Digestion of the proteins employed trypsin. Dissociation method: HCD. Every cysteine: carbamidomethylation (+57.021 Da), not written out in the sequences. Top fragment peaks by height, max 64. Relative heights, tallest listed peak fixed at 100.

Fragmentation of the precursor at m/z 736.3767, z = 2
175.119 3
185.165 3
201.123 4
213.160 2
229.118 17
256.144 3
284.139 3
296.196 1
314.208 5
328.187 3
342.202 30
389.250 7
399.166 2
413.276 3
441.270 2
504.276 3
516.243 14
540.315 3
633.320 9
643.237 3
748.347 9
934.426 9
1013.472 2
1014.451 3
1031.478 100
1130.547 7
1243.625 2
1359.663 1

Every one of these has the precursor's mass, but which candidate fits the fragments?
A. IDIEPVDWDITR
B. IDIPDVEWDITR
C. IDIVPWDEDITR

C, sequence IDIVPWDEDITR. Matches (b and y ions) = 7 for A, 7 for B and 13 for C.

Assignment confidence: 0.99
Annotated peaks: 175.119 is y1; 185.165 is int(IV-CO); 201.123 is a2; 213.160 is int(IV); 229.118 is b2; 256.144 is int(PW-CO); 284.139 is int(PW); 314.208 is a3; 328.187 is int(DIV); 342.202 is b3; 389.250 is y3; 399.166 is int(PWD); 413.276 is a4; 441.270 is b4; 504.276 is y4; 516.243 is y8^2+; 633.320 is y5; 643.237 is int(PWDED); 748.347 is y6; 934.426 is y7; 1013.472 is y8-H2O; 1014.451 is y8-NH3; 1031.478 is y8; 1130.547 is y9; 1243.625 is y10